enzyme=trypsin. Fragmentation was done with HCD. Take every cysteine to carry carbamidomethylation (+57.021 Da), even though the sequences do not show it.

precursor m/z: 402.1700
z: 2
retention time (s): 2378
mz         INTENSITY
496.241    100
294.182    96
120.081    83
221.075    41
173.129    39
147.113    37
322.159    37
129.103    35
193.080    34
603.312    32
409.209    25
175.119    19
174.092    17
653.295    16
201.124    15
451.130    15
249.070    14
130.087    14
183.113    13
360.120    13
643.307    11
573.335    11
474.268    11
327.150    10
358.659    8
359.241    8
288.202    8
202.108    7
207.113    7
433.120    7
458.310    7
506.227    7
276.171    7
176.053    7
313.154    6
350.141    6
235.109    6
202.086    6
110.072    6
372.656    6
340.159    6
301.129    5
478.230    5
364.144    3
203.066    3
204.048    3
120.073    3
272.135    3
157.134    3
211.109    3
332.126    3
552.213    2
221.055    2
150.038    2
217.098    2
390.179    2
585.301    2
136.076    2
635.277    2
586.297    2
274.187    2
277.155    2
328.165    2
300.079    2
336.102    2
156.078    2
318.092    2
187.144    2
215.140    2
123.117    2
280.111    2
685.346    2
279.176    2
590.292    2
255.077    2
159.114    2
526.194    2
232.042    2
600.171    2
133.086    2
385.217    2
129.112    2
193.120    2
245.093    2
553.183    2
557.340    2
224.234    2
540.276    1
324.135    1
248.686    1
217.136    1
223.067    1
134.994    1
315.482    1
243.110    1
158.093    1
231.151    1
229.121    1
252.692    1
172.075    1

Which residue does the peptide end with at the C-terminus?
K (lysine).

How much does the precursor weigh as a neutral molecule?
802.325 Da [(m/z − 1.00728) × 2].

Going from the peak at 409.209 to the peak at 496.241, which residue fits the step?
Between the peaks lies a gap of 87.032, matching serine (S), for which the residue mass is 87.032.

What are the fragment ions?
120.081 (immonium F), 129.103 (y1-H2O), 130.087 (y1-NH3), 147.113 (y1), 203.066 (internal-SD), 207.113 (internal-FS-CO), 217.098 (internal-FS-H2O), 235.109 (internal-FS), 276.171 (y2-H2O), 277.155 (y2-NH3), 280.111 (a2), 294.182 (y2), 313.154 (y5-H2O++), 322.159 (y5++), 409.209 (y3), 478.230 (y4-H2O), 496.241 (y4), 643.307 (y5)

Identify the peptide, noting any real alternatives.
{"CFSDFK": 0.90}

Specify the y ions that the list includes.
y1, y2, y3, y4 and y5.

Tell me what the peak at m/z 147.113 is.
That peak, m/z 147.113, is y1: the last residue (K), charge 1+.

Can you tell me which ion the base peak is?
The ion at m/z 496.241 is y4, corresponding to the last 4 residues (SDFK), charge 1+.

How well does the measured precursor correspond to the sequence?
Expected m/z 402.1733; deviation -8.1 ppm.